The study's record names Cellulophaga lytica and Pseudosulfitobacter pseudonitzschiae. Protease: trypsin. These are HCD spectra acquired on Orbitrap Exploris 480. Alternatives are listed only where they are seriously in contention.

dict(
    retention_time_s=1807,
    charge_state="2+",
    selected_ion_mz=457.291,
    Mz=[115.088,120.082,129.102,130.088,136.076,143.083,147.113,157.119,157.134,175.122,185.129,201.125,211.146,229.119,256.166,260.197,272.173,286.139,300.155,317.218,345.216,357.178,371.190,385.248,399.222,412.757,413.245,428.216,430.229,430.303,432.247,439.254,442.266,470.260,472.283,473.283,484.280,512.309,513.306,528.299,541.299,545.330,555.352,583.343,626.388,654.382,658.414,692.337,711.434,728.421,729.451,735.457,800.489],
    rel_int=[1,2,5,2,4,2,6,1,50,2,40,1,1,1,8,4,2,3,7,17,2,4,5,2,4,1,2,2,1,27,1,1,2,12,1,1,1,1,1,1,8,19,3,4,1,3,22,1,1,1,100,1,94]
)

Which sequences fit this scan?
IAALDIGIK (0.99)

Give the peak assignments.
[(729.451, "y7"), (800.489, "y8"), (157.134, "a2"), (185.129, "b2"), (430.303, "y4"), (658.414, "y6"), (545.330, "y5"), (317.218, "y3"), (256.166, "b3"), (300.155, "int(ALD)"), (147.113, "y1"), (371.190, "int(AALD)"), (129.102, "y1-H2O"), (260.197, "y2"), (399.222, "int(LDIG)"), (654.382, "b7"), (286.139, "int(DIG)"), (130.088, "y1-NH3"), (143.083, "int(AA)"), (711.434, "y7-H2O"), (528.299, "y5-NH3"), (201.125, "int(LD-CO)"), (115.088, "int(AA-CO)"), (484.280, "b5"), (229.119, "int(LD)"), (626.388, "a7")]

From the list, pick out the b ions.
b2, b3, b5 and b7.

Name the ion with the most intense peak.
Assignment for m/z 729.451: y7, i.e. the last 7 residues (ALDIGIK), charge 1+.

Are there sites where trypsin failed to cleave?
Missed sites: 0.